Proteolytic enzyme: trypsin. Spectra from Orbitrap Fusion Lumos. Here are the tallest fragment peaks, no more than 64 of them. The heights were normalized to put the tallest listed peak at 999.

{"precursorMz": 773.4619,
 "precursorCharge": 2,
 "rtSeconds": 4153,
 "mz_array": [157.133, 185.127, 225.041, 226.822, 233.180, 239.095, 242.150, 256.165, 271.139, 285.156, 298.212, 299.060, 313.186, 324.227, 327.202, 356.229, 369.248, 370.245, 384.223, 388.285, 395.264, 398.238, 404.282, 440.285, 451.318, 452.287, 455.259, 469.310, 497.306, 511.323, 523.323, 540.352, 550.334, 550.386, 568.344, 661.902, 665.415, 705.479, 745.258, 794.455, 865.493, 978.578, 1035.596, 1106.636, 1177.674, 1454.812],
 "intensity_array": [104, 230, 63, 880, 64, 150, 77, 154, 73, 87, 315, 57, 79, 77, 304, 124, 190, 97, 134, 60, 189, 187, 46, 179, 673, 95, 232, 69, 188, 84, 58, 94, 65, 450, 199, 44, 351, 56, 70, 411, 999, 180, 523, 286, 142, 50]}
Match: AILAAAGIAEDVK[TMTpro]
ID confidence: confident
Alternative assignments: none
Elemental formula: C63[13C]7H121N15[15N]2O21
Explained intensity: 67%
Order not shown by the fragments: A1-I2
Peak identities:
ion	m/z
a2	157.133
b2	185.127
internal-AGI	242.150
internal-LAA	256.165
internal-AAAG	271.139
b3	298.212
internal-AAGI	313.186
internal-LAAA	327.202
b4	369.248
b5	440.285
y1	451.318
b6	511.323
a7	540.352
b7-H2O	550.334
y2	550.386
b7	568.344
y3	665.415
y4	794.455
y5	865.493
y6	978.578
y7	1035.596
y8	1106.636
y9	1177.674